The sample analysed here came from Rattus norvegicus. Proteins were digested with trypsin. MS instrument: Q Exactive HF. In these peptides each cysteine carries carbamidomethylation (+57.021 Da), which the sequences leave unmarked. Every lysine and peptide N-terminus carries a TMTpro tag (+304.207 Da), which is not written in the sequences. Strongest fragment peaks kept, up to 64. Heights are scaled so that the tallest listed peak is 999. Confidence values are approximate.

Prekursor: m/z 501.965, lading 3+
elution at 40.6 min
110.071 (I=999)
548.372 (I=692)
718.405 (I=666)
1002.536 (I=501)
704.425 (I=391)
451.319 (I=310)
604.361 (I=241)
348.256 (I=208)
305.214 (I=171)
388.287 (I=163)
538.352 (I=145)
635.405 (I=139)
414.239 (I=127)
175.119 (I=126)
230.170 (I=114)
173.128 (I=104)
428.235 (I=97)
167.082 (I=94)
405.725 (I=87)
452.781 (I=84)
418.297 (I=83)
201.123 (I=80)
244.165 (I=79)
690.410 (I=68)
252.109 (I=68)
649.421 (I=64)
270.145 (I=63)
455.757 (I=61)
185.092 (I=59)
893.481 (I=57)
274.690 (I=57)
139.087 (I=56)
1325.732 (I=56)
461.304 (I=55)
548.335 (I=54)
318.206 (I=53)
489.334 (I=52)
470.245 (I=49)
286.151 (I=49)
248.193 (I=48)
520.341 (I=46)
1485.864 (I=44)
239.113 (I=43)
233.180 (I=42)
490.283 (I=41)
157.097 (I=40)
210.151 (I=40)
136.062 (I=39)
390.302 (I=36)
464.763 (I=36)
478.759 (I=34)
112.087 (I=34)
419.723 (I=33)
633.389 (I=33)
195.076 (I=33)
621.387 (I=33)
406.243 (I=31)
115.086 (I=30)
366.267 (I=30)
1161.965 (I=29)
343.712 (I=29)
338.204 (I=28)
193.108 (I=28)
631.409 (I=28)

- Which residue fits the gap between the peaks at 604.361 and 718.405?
  Spacing 114.044 -> asparagine (N), residue mass 114.043.

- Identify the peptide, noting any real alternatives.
  #1 IADNHTPK, 0.99

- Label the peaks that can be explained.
  451.319 = y1, 548.372 = y2, 274.690 = y2++, 649.421 = y3, 418.297 = b1, 489.334 = b2, 604.361 = b3, 718.405 = b4, 428.235 = b5++, 478.759 = b6++, 631.409 = y3-H2O, 419.723 = b5-NH3++, 470.245 = b6-NH3++, 390.302 = a1, 690.410 = a4, 239.113 = HT internal, 252.109 = NH internal, 110.071 = imm. H, 305.214 = tag ion

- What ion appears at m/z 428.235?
  That peak, m/z 428.235, is b5++: the first 5 residues (IADNH), charge 2+.

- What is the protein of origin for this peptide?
  Small ubiquitin-related modifier 1 (Sumo1, Q5I0H3), residues 71 to 78; the same sequence is also encoded elsewhere (other genes: 1).

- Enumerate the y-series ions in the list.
  y1, y2 and y3.